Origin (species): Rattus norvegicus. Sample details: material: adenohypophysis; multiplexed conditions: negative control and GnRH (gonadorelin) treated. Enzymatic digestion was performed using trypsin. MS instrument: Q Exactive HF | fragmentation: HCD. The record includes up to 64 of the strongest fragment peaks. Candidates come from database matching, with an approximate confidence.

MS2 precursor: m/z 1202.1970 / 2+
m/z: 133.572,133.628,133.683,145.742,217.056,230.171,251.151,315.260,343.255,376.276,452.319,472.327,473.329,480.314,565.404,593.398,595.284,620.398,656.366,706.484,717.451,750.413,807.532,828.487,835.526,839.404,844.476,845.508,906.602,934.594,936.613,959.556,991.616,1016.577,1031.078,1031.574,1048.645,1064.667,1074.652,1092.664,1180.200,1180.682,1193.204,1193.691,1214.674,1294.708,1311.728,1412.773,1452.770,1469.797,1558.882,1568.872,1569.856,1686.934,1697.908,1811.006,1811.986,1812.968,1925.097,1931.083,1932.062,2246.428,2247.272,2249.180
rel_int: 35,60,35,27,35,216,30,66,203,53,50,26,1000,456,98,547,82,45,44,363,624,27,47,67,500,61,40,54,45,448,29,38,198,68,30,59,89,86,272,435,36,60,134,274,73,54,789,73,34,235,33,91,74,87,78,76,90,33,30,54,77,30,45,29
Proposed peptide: (tmt)-LHIIEVGTPPTGNQPFPK(tmt) (confidence 99%)
Formula: C106[13C]8H181N25[15N]2O29; Calculated mass: 2402.3728 Da; Mass error: +2.8 ppm; Backbone bonds with an ion: 16 of 17; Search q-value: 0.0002; Protein: Clathrin heavy chain 1 (Cltc, P11442); Protein positions: 228-245; Protein's organism: Rattus norvegicus; Measured neutral mass: 2402.379 Da
What each peak is:
ion	m/z
y1	376.276
y2	473.329
y3	620.398
y4	717.451
y5	845.508
y6	959.556
y7	1016.577
y9	1214.674
y10	1311.728
y10++	656.366
y11	1412.773
y12	1469.797
y13	1568.872
y14	1697.908
y15	1811.006
y17++	1031.078
b1	343.255
b2	480.314
b3	593.398
b4	706.484
b5	835.526
b6	934.594
b7	991.616
b8	1092.664
b13	1558.882
b14	1686.934
y5-NH3	828.487
y10-NH3	1294.708
y12-NH3	1452.770
b8-H2O	1074.652
a1	315.260
a2	452.319
a3	565.404
a5	807.532
a6	906.602
a8	1064.667
p-NH3++	1193.691
int HI	251.151
int PPTGNQ	595.284
intact tag	230.171
y17++ 13C	1031.574